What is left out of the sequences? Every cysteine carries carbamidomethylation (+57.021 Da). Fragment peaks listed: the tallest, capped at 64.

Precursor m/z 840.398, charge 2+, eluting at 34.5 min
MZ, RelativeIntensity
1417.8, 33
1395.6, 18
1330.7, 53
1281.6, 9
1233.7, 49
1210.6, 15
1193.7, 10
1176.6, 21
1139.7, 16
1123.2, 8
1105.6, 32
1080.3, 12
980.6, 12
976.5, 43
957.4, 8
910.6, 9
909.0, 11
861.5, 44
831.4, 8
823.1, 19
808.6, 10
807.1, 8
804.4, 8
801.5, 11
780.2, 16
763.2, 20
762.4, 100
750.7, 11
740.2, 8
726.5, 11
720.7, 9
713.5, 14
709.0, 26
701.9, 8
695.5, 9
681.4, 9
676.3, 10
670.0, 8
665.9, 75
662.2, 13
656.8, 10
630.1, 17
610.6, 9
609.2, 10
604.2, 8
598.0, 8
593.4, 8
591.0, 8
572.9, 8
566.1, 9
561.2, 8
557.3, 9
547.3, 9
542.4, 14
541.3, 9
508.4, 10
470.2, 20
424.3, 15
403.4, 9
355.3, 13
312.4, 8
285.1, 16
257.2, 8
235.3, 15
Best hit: YVSPGAEDVPFDLDR
Estimated confidence: 0.99
Close rivals: none
PTMs: none | Formula: C75H110N18O26 | Calculated monoisotopic mass: 1678.7839 Da | Precursor neutral mass: 1678.781 Da
Fragment matches:
235.3 a2
403.4 y3
547.3 a6
557.3 b6-H2O
665.9 y12++
762.4 y6
763.2 y6 isotope
801.5 b8-H2O
831.4 p-H2O++
861.5 y7
976.5 y8
1105.6 y9
1176.6 y10
1233.7 y11
1330.7 y12
1417.8 y13

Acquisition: Proteolysis: trypsin. The instrument was Orbitrap Fusion Lumos. Expect fragment mass errors of up to 0.5 m/z.